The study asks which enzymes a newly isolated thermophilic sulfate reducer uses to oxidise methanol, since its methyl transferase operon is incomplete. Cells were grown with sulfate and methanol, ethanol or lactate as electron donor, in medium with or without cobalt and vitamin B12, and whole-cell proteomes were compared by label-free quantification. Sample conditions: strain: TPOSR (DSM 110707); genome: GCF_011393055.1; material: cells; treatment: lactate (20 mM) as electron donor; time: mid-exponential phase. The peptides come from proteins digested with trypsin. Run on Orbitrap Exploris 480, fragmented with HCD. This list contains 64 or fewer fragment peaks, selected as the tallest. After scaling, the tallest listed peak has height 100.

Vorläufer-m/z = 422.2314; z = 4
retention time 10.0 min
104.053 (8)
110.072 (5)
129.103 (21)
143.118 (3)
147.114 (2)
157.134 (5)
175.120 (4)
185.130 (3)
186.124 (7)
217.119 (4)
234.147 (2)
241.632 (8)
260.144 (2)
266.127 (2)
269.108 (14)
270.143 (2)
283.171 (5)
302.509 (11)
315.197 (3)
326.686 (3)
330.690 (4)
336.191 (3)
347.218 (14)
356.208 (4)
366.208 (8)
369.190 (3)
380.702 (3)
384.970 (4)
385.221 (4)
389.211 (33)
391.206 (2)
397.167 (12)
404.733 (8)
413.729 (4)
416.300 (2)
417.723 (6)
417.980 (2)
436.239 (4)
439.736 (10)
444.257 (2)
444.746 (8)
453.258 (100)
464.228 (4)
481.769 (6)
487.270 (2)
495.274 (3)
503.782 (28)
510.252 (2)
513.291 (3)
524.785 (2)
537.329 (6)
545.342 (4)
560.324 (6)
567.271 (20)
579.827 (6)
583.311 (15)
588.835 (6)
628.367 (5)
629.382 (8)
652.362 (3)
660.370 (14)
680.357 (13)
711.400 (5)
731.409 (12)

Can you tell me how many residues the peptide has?
Residues: 14.

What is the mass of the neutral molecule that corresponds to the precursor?
1684.896 Da; that is (m/z − 1.00728) times 4.

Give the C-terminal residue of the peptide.
Lysine, i.e. K.

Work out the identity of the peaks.
| m/z | ion |
|---|---|
| 453.258 | y7++ |
| 503.782 | y8++ |
| 129.103 | y1-H2O |
| 567.271 | b5 |
| 347.218 | y5++ |
| 269.108 | b2 |
| 680.357 | b6 |
| 397.167 | b3 |
| 302.509 | y7+++ |
| 439.736 | b8++ |
| 404.733 | y6++ |
| 444.746 | y7-NH3++ |
| 104.053 | imm(M) |
| 560.324 | y9++ |
| 579.827 | y10-H2O++ |
| 588.835 | y10++ |
| 537.329 | y4 |
| 110.072 | imm(H) |
| 336.191 | y8+++ |
| 652.362 | a6 |
| 495.274 | y8-NH3++ |
| 369.190 | int. PDR |
| 147.114 | y1 |
| 510.252 | b4 |
| 417.980 | prec-NH3++++ |
| 391.206 | b7++ |
| 266.127 | int. HQ |
| 444.257 | y7-H2O++ |

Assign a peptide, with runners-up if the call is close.
MHQLGLTPDRPHRK (0.99)